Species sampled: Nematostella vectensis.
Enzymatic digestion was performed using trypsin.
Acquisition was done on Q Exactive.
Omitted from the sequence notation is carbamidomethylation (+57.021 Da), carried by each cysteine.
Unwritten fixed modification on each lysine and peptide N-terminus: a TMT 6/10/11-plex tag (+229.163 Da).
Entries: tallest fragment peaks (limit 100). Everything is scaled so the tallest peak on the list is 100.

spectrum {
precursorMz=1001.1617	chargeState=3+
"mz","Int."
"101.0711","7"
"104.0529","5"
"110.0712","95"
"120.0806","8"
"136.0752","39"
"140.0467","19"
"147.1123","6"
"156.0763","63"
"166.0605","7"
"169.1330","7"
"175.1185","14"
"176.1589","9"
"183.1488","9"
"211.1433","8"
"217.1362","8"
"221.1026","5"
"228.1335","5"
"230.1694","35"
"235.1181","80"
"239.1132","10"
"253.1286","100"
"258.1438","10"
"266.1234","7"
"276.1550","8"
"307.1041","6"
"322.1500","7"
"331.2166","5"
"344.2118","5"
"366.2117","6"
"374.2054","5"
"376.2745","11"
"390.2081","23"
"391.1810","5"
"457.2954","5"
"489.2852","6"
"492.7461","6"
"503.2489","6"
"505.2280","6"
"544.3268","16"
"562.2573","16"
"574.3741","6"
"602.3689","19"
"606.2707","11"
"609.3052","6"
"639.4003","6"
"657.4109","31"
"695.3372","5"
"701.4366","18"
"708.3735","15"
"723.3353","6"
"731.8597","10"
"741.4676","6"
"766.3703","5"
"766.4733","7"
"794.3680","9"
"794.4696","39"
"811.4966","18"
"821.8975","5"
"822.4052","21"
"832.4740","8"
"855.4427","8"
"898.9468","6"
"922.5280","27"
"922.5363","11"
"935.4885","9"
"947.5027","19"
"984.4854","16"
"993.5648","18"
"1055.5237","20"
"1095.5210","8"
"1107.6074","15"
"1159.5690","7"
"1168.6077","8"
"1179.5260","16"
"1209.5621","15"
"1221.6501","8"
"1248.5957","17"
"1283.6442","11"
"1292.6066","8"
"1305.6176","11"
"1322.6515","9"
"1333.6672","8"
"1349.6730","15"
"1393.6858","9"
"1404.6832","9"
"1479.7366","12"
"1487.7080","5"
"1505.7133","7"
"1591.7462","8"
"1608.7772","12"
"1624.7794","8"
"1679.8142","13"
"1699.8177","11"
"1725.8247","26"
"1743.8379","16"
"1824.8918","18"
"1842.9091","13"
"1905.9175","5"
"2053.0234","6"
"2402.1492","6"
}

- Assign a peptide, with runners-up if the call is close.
  NLSLHQANNEEEALNCLFLGDTNR (prob. 99%)

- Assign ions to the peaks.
  Imm-H = 110.0712 | b5 = 794.4696 | tag ion = 230.1694 | b4 = 657.4109 | b6 = 922.5280 | y3 = 390.2081 | y7 = 822.4052 | b7 = 993.5648 | y5 = 562.2573 | b3 = 544.3268 | b8 = 1107.6074 | y10 = 1209.5621 | y1 = 175.1185 | b13 = 1679.8142 | b12 = 1608.7772 | b11 = 1479.7366 | y11-NH3 = 1305.6176 | b11-NH3²⁺ = 731.8597 | y11 = 1322.6515 | y12 = 1393.6858 | y8 = 935.4885 | b12-NH3 = 1591.7462 | b10-NH3 = 1333.6672 | b9 = 1221.6501 | Imm-F = 120.0806 | y9 = 1095.5210 | y13-NH3 = 1505.7133 | Imm-Q = 101.0711 | a5 = 766.4733 | b4-H2O = 639.4003 | b2 = 457.2954 | b1 = 344.2118

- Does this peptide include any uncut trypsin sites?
  No missed cleavages.